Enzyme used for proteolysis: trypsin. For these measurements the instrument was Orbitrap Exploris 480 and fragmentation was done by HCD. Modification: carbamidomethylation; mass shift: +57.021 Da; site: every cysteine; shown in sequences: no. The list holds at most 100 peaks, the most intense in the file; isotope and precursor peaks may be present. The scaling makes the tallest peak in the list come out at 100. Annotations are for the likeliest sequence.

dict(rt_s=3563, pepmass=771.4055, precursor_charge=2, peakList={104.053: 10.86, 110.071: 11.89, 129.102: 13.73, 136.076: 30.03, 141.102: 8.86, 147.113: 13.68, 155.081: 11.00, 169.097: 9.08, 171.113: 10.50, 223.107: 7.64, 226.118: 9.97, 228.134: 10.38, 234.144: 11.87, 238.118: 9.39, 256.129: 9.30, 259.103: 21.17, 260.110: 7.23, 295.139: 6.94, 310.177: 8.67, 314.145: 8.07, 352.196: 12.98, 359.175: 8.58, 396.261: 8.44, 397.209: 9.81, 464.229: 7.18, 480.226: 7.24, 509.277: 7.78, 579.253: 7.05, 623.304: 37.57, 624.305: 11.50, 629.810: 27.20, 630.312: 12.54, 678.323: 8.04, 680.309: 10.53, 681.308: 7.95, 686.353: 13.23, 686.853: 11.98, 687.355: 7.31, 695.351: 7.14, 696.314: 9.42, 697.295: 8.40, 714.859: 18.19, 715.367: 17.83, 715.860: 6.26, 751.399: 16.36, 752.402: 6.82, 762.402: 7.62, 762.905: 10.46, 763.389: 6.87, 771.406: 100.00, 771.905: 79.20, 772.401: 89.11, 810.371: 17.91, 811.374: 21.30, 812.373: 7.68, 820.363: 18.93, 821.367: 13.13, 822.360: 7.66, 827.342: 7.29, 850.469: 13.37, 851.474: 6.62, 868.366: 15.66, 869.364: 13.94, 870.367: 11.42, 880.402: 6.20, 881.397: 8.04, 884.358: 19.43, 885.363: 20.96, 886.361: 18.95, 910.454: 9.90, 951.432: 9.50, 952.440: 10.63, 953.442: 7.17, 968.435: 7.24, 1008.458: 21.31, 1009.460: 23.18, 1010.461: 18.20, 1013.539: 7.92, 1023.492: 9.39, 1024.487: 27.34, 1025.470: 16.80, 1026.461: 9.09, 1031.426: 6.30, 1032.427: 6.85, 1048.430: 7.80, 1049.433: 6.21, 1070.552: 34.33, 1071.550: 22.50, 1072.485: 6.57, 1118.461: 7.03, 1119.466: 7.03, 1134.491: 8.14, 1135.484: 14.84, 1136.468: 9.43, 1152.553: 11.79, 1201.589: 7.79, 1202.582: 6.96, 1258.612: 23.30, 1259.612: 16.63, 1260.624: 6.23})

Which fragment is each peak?
147.113 -> y1 +K | 234.144 -> y2 +S | 397.209 -> y3 +Y | 623.304 -> y5 +PE | 751.399 -> y6 +K | 850.469 -> y7 +V | 1013.539 -> y8 +Y | 1070.552 -> y9 +G | 1201.589 -> y10 +M | 1258.612 -> y11 +G | 629.810 -> y11++ | 686.353 -> y12++ +I | 714.859 -> y13++ +G | 171.113 -> b2 +IG | 129.102 -> y1-H2O | 762.402 -> parent-H2O++ | 771.406 -> parent++ | 228.134 -> int GIG | 359.175 -> int GIGM | 104.053 -> immonium M | 136.076 -> immonium Y | 624.305 -> y5 isotope | 630.312 -> y11++ isotope | 686.853 -> y12++ isotope | 687.355 -> y12++ 2nd isotope | 715.367 -> y13++ isotope | 752.402 -> y6 isotope | 762.905 -> parent-H2O++ isotope | 771.905 -> parent++ isotope | 772.401 -> parent++ 2nd isotope | 851.474 -> y7 isotope | 1071.550 -> y9 isotope | 1259.612 -> y11 isotope | 1260.624 -> y11 2nd isotope

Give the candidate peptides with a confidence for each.
- IGIGMGYVKPEYSK | very strong
Probably co-isolated: TLHPDNMAAGPASYGM[Oxidation]TDTMGR (3+, m/z 770.67): 352.196 -> b3 | 464.229 -> y4 | 579.253 -> y5 | 678.323 -> b6 | 827.342 -> y7 | 880.402 -> b8 | 884.358 -> y8 | 951.432 -> b9 | 1008.458 -> b10